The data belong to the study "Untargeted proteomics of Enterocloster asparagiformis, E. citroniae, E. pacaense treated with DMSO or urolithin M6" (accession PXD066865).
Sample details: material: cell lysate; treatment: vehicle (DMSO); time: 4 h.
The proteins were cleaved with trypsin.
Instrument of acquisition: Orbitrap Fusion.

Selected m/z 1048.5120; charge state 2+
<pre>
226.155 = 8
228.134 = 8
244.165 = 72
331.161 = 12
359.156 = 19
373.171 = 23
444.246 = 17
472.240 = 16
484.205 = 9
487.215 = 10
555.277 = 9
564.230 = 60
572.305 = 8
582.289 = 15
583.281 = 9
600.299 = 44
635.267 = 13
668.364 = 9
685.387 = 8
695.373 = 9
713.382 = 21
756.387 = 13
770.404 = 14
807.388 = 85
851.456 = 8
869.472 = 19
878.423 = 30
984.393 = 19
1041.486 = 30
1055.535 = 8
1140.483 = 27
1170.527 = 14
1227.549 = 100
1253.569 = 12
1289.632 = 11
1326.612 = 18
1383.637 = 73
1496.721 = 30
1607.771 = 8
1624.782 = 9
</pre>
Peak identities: {"y2": 244.165, "y7": 807.388, "y8": 878.423, "y9": 1041.486, "y10": 1170.527, "y11": 1227.549, "y12": 1326.612, "y13": 1383.637, "y14": 1496.721, "y15": 1624.782, "b4": 373.171, "b5": 472.240, "b6": 600.299, "b7": 713.382, "b8": 770.404, "b9": 869.472, "b11": 1055.535, "b13": 1289.632, "y2-H2O": 226.155, "y15-NH3": 1607.771, "b6-H2O": 582.289, "b7-H2O": 695.373, "b9-H2O": 851.456, "a5": 444.246, "a6": 572.305, "a7": 685.387, "int VQ": 228.134, "int GSDV": 359.156, "int PSTYD": 564.230}
Possible identities: {"IGSDVQLGVGEYAPSTYDPK": "very strong"}
Molecular formula: C93H142N22O33
Explained intensity: 85%
From protein: Glucose-1-phosphate adenylyltransferase (glgC, A0A3E2VRS8)
Location: 351-370
Order not shown by the fragments: I1-D4, P14-D18, P19-K20